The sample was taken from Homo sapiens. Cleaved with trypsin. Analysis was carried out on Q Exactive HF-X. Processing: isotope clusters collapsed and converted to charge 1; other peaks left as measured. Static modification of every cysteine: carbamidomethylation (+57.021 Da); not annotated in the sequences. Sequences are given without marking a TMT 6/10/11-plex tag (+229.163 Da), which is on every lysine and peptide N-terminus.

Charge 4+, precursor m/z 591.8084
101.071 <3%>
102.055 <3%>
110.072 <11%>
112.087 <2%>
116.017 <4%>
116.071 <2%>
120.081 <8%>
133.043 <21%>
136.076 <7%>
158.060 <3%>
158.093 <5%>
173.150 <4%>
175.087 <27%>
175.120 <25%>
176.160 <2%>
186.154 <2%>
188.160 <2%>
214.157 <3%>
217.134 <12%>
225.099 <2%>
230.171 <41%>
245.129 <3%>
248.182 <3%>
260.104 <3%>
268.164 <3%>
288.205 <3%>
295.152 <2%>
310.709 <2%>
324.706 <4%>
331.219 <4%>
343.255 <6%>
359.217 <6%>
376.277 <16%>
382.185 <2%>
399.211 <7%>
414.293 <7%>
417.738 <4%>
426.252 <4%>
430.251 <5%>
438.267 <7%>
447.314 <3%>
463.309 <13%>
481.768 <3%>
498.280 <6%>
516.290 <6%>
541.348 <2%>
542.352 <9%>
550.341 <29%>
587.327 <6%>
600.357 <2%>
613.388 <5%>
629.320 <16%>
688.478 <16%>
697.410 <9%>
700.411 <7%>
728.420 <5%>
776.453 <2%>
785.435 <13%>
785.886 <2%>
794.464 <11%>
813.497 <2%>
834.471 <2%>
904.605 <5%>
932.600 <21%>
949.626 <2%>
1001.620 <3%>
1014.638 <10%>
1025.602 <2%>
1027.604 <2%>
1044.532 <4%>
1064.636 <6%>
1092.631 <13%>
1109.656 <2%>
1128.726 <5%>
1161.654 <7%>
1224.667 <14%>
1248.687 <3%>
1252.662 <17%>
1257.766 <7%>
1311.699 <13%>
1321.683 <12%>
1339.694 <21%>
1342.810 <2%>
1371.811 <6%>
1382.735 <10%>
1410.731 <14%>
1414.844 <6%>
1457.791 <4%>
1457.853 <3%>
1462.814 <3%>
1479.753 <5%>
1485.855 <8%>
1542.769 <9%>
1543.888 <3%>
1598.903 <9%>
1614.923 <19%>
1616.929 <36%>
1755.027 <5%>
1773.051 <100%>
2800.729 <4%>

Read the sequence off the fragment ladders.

Neutral mass 2363.204 Da (precursor m/z 591.8084, 4+).

y series, reading in from the C-terminus, initial value water plus a proton (19.018):
y1 376.277: +357.259 = K(+229.16)
y2 463.309: +87.032 = S
y3 550.341: +87.032 = S
y4 697.410: +147.069 = F
y5 794.464: +97.054 = P
Subtracting the last y ion from MH+: 1569.75 = unidentified residues

b ladder, starting at 1.007 for a proton, read from the N-terminus:
b1 331.219: +330.212 = T with the terminal +229.16
b2 688.478: +357.259 = K(+229.16)
b4 932.600: +244.122 = a gap (could be F + P, or L/I + M, in either order)
b5 1092.631: +160.031 = C(+57.02)
b6 1252.662: +160.031 = C(+57.02)
b7 1339.694: +87.032 = S
b8 1410.731: +71.037 = A

Between the cleavages of b 1410.731 and y 794.464, by the precursor mass: 160.02 = C(+57.02)

Combined: TK[gap 244.122]CCSACPFSSK. These steps give only the mass of each gap.

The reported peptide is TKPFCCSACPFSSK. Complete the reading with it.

PF accounts for the 244.122 gap (calc. 244.121).
The whole peptide comes to 2363.204 Da, against 2363.204 measured.

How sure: 99%
Peak annotations: y1 = 376.277, y2 = 463.309, y3 = 550.341, y4 = 697.410, y5 = 794.464, b1 = 331.219, b2 = 688.478, b4 = 932.600, b5 = 1092.631, b6 = 1252.662, b7 = 1339.694, b8 = 1410.731, b9^2 = 785.886, y5-H2O = 776.453, b7-H2O = 1321.683, a4 = 904.605, a5 = 1064.636, a6 = 1224.667, a7 = 1311.699, a8 = 1382.735, F immonium = 120.081, C(cam) immonium = 133.043, cleaved tag = 230.171